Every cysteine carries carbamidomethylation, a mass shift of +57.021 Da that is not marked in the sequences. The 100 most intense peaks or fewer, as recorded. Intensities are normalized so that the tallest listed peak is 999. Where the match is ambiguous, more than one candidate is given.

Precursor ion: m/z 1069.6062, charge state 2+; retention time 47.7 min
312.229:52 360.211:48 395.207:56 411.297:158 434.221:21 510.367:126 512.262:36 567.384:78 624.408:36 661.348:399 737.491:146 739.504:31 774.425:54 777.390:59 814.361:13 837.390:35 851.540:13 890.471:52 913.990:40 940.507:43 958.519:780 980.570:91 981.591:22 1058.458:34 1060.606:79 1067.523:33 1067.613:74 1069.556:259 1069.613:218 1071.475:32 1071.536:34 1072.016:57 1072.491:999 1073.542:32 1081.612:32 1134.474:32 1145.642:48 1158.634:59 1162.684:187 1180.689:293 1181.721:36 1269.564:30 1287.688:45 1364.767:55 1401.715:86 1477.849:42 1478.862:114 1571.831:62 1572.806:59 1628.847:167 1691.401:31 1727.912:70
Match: LVVVVGGLNESLPSLPSSSGVK (prob. 0.99)
Mods: none; Formula: C95H164N24O31; Monoisotopic mass: 2137.1994 Da; Measured neutral mass: 2137.198 Da; Order taken from the database: L1-V3, P13-S14, P16-K22
Fragment matches: 312.229 b3+, 411.297 b4+, 510.367 b5+, 567.384 b6+, 624.408 b7+, 661.348 y7+, 737.491 b8+, 774.425 y8+, 851.540 b9+, 913.990 y19++, 940.507 y10-H2O+, 958.519 y10+, 980.570 b10+, 1060.606 precursor-H2O++, 1067.613 b11+, 1158.634 y12+, 1162.684 b12-H2O+, 1180.689 b12+, 1287.688 y13+, 1364.767 b14+, 1401.715 y14+, 1477.849 b15+, 1571.831 y16+, 1628.847 y17+, 1727.912 y18+

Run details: The sample derives from Arabidopsis thaliana. Recorded for this sample: extract: IgG bead affinity purification, in-gel tryptic digest. Digestion of the proteins employed trypsin. Instrument | maXis.